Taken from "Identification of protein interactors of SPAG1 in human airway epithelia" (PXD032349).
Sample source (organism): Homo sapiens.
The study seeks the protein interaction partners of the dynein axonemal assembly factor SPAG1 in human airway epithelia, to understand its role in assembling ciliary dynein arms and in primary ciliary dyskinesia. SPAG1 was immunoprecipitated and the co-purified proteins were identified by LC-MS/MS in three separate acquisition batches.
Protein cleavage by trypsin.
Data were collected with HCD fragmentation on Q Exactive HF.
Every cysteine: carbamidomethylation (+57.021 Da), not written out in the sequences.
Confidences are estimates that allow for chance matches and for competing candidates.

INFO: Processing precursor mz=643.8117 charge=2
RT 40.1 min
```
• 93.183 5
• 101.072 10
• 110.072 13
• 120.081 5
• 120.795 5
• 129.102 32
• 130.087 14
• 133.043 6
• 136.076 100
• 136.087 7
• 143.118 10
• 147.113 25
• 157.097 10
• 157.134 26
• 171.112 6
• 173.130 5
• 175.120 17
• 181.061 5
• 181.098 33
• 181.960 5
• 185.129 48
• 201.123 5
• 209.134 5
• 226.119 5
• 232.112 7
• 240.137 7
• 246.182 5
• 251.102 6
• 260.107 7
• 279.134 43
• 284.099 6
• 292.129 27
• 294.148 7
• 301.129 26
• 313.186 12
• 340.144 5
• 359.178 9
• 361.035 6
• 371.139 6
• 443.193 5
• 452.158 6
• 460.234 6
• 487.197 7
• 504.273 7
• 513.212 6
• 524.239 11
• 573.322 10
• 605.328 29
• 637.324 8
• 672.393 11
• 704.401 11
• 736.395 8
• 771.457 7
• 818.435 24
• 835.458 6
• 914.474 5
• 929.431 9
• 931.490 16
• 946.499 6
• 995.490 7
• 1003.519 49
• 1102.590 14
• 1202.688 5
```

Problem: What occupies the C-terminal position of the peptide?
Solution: Lysine, i.e. K.

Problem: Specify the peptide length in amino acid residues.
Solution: Residues: 10.

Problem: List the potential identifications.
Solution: YQCVVLTEM[Oxidation]K
How sure: almost certain

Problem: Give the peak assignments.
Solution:
imm. Q	101.072
y1-H2O	129.102
y1-NH3	130.087
imm. C(cam)	133.043
imm. Y	136.076
y1	147.113
b2	292.129
y2	294.148
b3	452.158
y4	524.239
y5-CH4SO	573.322
y5	637.324
y6-CH4SO	672.393
y6	736.395
y7-CH4SO	771.457
y7-NH3	818.435
y7	835.458
y8-CH4SO	931.490
y8	995.490

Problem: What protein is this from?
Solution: Ubiquitin-like modifier-activating enzyme 6 (UBA6, A0AVT1), residues 154 to 163.

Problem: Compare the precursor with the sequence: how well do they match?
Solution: The expected m/z is 643.8096, making the error +3.3 ppm.

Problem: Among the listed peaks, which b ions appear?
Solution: b2 and b3.

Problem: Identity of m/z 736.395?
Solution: m/z 736.395 is assigned as y6, that is, the last 6 residues (VLTEMK), charge 1+.